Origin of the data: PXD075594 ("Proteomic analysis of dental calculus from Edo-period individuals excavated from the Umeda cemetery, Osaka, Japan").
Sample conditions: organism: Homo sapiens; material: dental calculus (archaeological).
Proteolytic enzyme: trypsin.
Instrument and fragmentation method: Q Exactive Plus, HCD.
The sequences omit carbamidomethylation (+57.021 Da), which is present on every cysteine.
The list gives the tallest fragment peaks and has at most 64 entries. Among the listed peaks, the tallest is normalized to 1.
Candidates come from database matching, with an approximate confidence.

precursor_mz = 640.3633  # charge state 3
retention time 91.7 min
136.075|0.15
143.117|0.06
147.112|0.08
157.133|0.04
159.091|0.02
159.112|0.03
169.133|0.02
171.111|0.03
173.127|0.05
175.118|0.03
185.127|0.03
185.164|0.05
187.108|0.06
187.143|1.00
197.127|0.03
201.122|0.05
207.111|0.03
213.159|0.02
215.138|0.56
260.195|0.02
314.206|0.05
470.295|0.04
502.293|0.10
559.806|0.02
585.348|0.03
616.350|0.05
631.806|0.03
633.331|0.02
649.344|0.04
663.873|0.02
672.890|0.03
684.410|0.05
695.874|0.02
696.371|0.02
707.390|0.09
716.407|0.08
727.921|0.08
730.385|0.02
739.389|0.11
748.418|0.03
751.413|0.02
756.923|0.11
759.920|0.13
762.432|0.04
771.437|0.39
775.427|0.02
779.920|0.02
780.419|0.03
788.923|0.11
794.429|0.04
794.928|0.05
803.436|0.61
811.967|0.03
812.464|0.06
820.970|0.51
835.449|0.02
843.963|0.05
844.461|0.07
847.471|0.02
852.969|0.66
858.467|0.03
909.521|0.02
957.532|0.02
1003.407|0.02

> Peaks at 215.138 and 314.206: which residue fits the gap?
The distance between the peaks is 99.068, which fits the residue mass of valine (V), 99.068.

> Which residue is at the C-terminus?
Lysine, written K.

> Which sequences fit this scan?
1. TLVSSSLIDRVVAAM(+15.99)GRK: 99%

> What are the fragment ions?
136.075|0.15 n/a
143.117|0.06 int VA-CO
147.112|0.08 y1
157.133|0.04 n/a
159.091|0.02 n/a
159.112|0.03 int VS-CO
169.133|0.02 n/a
171.111|0.03 int VA
173.127|0.05 int SL-CO
175.118|0.03 n/a
185.127|0.03 n/a
185.164|0.05 int LV-CO
187.108|0.06 int VS
187.143|1.00 a2
197.127|0.03 b2-H2O
201.122|0.05 int SL
207.111|0.03 n/a
213.159|0.02 int LV
215.138|0.56 b2
260.195|0.02 n/a
314.206|0.05 b3
470.295|0.04 y9-CH4SO++
502.293|0.10 y9++
559.806|0.02 y10++
585.348|0.03 n/a
616.350|0.05 y11++
631.806|0.03 n/a
633.331|0.02 n/a
649.344|0.04 y6
663.873|0.02 n/a
672.890|0.03 y12++
684.410|0.05 y7-CH4SO
695.874|0.02 n/a
696.371|0.02 n/a
707.390|0.09 n/a
716.407|0.08 y13++
727.921|0.08 y14-CH4SO++
730.385|0.02 n/a
739.389|0.11 n/a
748.418|0.03 y7
751.413|0.02 y14-NH3++
756.923|0.11 n/a
759.920|0.13 y14++
762.432|0.04 n/a
771.437|0.39 y15-CH4SO++
775.427|0.02 n/a
779.920|0.02 n/a
780.419|0.03 b15++
788.923|0.11 n/a
794.429|0.04 y15-H2O++
794.928|0.05 y15-NH3++
803.436|0.61 y15++
811.967|0.03 n/a
812.464|0.06 n/a
820.970|0.51 y16-CH4SO++
835.449|0.02 n/a
843.963|0.05 y16-H2O++
844.461|0.07 y16-NH3++
847.471|0.02 y8
852.969|0.66 y16++
858.467|0.03 n/a
909.521|0.02 y17++
957.532|0.02 n/a
1003.407|0.02 n/a